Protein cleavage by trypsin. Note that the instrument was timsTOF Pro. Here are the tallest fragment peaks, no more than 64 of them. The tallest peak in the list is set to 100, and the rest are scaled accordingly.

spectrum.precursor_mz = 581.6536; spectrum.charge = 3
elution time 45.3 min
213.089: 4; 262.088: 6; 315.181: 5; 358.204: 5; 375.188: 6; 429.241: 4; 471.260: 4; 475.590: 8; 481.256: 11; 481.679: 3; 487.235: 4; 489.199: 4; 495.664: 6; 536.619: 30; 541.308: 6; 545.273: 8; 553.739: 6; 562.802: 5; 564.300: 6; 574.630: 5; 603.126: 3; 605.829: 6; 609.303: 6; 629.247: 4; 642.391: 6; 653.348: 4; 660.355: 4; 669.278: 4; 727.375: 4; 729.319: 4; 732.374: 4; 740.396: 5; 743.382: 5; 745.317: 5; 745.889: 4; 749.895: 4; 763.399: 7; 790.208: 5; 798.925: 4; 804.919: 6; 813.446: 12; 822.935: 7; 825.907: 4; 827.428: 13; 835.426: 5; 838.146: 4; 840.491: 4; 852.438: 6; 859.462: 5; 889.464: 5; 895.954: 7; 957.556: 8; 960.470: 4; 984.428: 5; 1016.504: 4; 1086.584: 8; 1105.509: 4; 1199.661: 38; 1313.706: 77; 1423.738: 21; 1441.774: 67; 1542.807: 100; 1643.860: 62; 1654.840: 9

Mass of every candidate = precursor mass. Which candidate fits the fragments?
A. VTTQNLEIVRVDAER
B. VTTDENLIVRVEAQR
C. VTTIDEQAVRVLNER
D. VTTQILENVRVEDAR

The answer is A. The counts of b and y ions that match are 7 for A, 3 for B, 3 for C and 4 for D.

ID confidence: good, 85%
What each peak is:
- 1542.807: y13
- 1313.706: y11
- 1441.774: y12
- 1643.860: y14
- 1199.661: y10
- 1423.738: y12-H2O
- 827.428: y7-NH3
- 813.446: y14-H2O^2
- 957.556: y8
- 1086.584: y9
- 763.399: y13-NH3^2
- 727.375: y6-H2O